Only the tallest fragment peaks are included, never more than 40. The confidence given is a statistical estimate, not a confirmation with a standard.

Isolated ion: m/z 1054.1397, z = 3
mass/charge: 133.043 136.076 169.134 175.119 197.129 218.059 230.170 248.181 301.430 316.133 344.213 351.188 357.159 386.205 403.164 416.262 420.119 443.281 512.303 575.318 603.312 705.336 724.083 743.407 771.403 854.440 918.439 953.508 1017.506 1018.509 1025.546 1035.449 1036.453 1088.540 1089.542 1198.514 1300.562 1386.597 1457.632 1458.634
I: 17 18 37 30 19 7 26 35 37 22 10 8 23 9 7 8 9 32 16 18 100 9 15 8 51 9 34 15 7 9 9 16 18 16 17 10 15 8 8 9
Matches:
1. (tmt)-NVC(cam)PAM(ox)VAPVC(cam)GSDASTYSNEC(cam)ELQR	secure
Modifications: a TMT 6/10/11-plex tag on the N-terminus, carbamidomethylation on C3, oxidation on M6, carbamidomethylation on C11 and carbamidomethylation on C22
Molecular formula: C125[13C]4H207N36[15N]O47S4
Matched intensity: 80%
Bonds covered: 14 of 25
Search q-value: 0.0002
Organism: Mus musculus
Fragment matches:
mz,ion
133.043,imm. C(cam)
136.076,imm. Y
169.134,internal PV-CO
175.119,y1
197.129,internal PV
218.059,internal C(cam)G
230.170,cleaved tag
316.133,internal PAM(ox)
344.213,b1
357.159,internal VC(cam)P
403.164,internal C(cam)EL
416.262,y3
420.119,internal C(cam)GSD
443.281,b2
575.318,a3
603.312,b3
705.336,y5
743.407,a5
771.403,b5
854.440,b6-CH4SO
918.439,b6
953.508,b7-CH4SO
1017.506,b7
1035.449,y8
1036.453,y8 isotope
1088.540,b8
1089.542,b8 isotope
1198.514,y9
1386.597,y11
1457.632,y12
1458.634,y12 isotope

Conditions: The sample was obtained from Mus musculus. Enzyme used for proteolysis: trypsin. Instrument = Q Exactive HF; fragmentation = HCD.